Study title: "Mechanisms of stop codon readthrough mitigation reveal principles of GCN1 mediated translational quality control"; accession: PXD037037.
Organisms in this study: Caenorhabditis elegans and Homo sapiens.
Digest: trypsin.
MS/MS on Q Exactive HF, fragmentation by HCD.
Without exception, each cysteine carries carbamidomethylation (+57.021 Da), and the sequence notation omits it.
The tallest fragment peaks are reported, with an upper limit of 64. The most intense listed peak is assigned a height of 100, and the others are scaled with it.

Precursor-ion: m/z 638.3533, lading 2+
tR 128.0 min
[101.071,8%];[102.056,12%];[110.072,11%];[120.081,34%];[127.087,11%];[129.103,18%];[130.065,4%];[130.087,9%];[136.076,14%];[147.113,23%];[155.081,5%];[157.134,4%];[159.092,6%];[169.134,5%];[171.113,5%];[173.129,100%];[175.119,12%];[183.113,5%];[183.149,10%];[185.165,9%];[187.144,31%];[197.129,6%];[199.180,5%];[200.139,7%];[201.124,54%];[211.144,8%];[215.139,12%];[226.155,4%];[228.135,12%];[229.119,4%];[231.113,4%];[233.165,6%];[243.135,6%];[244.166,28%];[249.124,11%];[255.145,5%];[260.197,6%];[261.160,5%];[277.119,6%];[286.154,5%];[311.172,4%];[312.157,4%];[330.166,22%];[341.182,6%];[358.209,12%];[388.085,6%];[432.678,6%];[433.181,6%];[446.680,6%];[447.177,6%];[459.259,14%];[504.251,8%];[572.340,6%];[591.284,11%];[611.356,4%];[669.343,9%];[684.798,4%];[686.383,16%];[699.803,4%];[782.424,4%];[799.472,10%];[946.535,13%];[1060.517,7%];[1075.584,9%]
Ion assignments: 102.06 immonium E | 120.08 immonium F | 129.10 y1-H2O | 130.09 y1-NH3 | 147.11 y1 | 173.13 a2 | 183.11 b2-H2O | 187.14 int IT-CO | 197.13 int IT-H2O | 200.14 int LN-CO | 201.12 b2 | 215.14 int IT | 226.16 y2-H2O | 228.14 int LN | 233.17 int FL-CO | 243.14 int LE | 244.17 y2 | 249.12 int EF-CO | 261.16 int FL | 277.12 int EF | 312.16 b3-H2O | 330.17 b3 | 341.18 y3-NH3 | 358.21 y3 | 459.26 y4 | 572.34 y5 | 686.38 y6 | 799.47 y7 | 946.54 y8 | 1075.58 y9
Best candidate: SLEFLNITNPK
Confidence: 99%
Mods: none
Molecular formula: C58H94N14O18
Calculated mass: 1274.6871 Da
Mass error: +3.9 ppm
Share of listed intensity explained: 69%
Bonds covered: 9 of 10
Protein: Ubiquitin fusion degradation protein 1 homolog (ufd-1, Q19584)
Species: Caenorhabditis elegans
Observed mass: 1274.692 Da
Order not shown by the fragments: S1-L2